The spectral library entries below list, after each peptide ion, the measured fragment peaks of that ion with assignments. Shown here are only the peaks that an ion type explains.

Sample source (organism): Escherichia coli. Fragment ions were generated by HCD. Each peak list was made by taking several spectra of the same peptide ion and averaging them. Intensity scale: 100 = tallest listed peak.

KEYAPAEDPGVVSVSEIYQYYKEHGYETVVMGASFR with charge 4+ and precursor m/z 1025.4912
492.244 [73] [b4]
537.276 [46] [y5]
579.276 [37] [b11²⁺]
668.318 [55] [y6]
765.375 [32] [b15²⁺]
767.390 [70] [y7]
866.444 [34] [y8]
904.405 [86] [b8]
1058.480 [91] [b10]
1059.469 [46] [b10 13C]
1096.528 [38] [y10]
1157.544 [100] [b11]
1164.545 [72] [y19²⁺]
1221.078 [34] [y20²⁺]
1256.615 [33] [b12]
1285.607 [35] [y21²⁺]
1316.627 [61] [y12]
1329.115 [74] [y22²⁺]
1378.659 [39] [y23²⁺]
1422.158 [43] [y24²⁺]
1453.685 [45] [y13]
1582.719 [38] [y14]
Confidence in the match: 99%

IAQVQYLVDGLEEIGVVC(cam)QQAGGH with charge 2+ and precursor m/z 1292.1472
156.077 [40] [y1]
185.129 [20] [b2]
213.099 [13] [y2]
270.120 [32] [y3]
277.155 [12] [int YL]
289.097 [13] [int C(cam)Q]
292.129 [16] [int QY]
299.172 [19] [int AQV]
313.187 [100] [b3]
341.156 [40] [y4]
356.193 [17] [int QVQ]
384.262 [11] [a4]
391.198 [22] [int VQY]
405.214 [22] [int QYL]
412.256 [31] [b4]
417.156 [13] [int C(cam)QQ]
427.230 [14] [int AQVQ]
452.190 [25] [y5-NH3]
469.216 [15] [y5]
523.290 [8] [b5-NH3]
540.316 [18] [b5]
580.249 [21] [y6-NH3]
597.275 [12] [y6]
675.384 [9] [a6]
686.352 [19] [b6-NH3]
703.378 [42] [b6]
740.280 [13] [y7-NH3]
757.304 [69] [y7]
816.463 [24] [b7]
856.373 [59] [y8]
955.445 [15] [y9]
1012.464 [83] [y10]
1125.549 [27] [y11]
1254.594 [19] [y12]
1383.636 [23] [y13]
1553.738 [30] [y15]
1668.767 [34] [y16]
Confidence in the match: 99%